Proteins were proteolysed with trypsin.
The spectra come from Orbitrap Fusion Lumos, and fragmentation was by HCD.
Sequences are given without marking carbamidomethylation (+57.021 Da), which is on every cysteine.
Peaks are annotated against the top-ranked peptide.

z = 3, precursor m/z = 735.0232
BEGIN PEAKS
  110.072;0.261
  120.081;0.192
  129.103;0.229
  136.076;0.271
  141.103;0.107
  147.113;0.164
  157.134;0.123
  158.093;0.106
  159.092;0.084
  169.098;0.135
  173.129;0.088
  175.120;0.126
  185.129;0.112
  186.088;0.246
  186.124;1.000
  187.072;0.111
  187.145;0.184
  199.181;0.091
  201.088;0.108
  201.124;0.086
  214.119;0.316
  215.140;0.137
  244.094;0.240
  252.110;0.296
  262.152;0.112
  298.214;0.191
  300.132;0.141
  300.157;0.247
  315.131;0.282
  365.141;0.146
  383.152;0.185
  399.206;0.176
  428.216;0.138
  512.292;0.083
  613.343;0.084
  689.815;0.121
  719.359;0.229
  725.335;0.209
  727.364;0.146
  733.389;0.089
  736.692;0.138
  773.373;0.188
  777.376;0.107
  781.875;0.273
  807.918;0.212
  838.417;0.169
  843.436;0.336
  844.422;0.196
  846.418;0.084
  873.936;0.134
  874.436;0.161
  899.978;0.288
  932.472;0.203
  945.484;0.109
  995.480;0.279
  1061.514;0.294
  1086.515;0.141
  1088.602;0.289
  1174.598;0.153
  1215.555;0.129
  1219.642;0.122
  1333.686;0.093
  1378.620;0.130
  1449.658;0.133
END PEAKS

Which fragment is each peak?
186.124  a2
214.119  b2
315.131  NEA internal
995.480  y17++
781.875  y13++
136.076  imm. Y
110.072  imm. H
725.335  y12++
298.214  AIL internal
773.373  y6
838.417  y14++
874.436  y15++ M+1
1086.515  y9
428.216  NEAI internal
873.936  y15++
1449.658  y12
1378.620  y11
1215.555  y10
175.120  y1
689.815  y11++
262.152  y2
158.093  y1-NH3
613.343  y5
512.292  y4

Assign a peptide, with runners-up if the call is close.
NVNEAILAYENQACTLHSR
Est. probability: 99%

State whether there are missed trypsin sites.
No site was missed.